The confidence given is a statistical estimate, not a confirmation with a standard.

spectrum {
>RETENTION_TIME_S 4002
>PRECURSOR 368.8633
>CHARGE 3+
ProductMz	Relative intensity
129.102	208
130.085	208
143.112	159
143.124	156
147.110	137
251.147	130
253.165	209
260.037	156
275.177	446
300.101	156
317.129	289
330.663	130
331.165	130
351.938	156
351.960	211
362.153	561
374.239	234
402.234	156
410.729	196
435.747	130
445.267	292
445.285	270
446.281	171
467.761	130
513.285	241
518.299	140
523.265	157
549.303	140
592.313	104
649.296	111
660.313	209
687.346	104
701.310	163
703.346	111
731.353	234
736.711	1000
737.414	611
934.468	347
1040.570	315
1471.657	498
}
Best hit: (cam)-IREGM(ox)AVGAK
Probability correct: 50%
Lower-ranked matches: IRE(cam)GM(ox)AVGAK (prob. 25%)
Precursor neutral mass: 1103.568 Da
Annotated peaks (top candidate): 275.177 (y3), 934.468 (y9), 445.285 (y5), 513.285 (b4), 374.239 (y4), 731.353 (b6), 660.313 (b5), 129.102 (y1-H2O), 130.085 (y1-NH3), 147.110 (y1), 330.663 (b5²⁺), 592.313 (y6)

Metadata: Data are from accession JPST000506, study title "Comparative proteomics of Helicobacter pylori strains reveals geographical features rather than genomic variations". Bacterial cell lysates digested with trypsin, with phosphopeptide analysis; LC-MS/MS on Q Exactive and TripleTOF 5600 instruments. The proteins were cleaved with trypsin.